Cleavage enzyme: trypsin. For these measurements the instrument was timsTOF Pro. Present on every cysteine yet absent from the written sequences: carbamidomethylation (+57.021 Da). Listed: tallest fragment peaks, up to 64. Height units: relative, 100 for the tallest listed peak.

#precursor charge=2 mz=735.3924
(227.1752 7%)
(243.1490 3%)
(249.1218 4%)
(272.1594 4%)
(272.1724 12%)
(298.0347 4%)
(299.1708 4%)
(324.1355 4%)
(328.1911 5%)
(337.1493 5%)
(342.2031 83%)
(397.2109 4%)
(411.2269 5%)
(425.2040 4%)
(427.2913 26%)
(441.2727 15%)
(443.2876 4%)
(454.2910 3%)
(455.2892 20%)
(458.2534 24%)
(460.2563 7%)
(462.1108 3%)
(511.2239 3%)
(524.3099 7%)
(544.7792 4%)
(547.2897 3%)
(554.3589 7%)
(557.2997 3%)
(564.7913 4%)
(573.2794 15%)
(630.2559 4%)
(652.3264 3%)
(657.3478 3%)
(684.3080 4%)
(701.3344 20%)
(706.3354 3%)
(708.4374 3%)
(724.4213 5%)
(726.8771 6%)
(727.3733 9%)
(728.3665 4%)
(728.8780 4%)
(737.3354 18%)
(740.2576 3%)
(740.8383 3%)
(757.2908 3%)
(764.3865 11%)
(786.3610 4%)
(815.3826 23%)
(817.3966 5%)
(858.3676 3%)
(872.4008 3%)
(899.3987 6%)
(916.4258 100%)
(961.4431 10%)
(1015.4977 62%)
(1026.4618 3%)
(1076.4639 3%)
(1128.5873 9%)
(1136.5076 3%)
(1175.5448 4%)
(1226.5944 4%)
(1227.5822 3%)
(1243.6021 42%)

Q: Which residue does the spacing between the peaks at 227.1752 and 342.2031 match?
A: The residue matching the gap of 115.0279 is aspartate (D), residue mass 115.0269.

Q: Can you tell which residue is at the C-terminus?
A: R (arginine).

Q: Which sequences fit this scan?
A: LIDIVTNQDWPR
Estimated probability: 99%

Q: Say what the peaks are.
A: 916.43 -> y7 | 342.20 -> b3 | 1015.50 -> y8 | 1243.60 -> y10 | 427.29 -> a4 | 458.25 -> y3 | 815.38 -> y6 | 455.29 -> b4 | 701.33 -> y5 | 573.28 -> y4 | 441.27 -> IDIV internal | 272.17 -> y2 | 1128.59 -> y9 | 727.37 -> precursor-NH3²⁺ M+1 | 227.18 -> b2 | 554.36 -> b5 | 726.88 -> precursor-NH3²⁺ | 899.40 -> y7-NH3 | 1226.59 -> y10-NH3 | 564.79 -> y9²⁺ | 684.31 -> y5-NH3

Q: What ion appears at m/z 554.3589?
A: That peak, m/z 554.3589, is b5: the first 5 residues (LIDIV), charge 1+.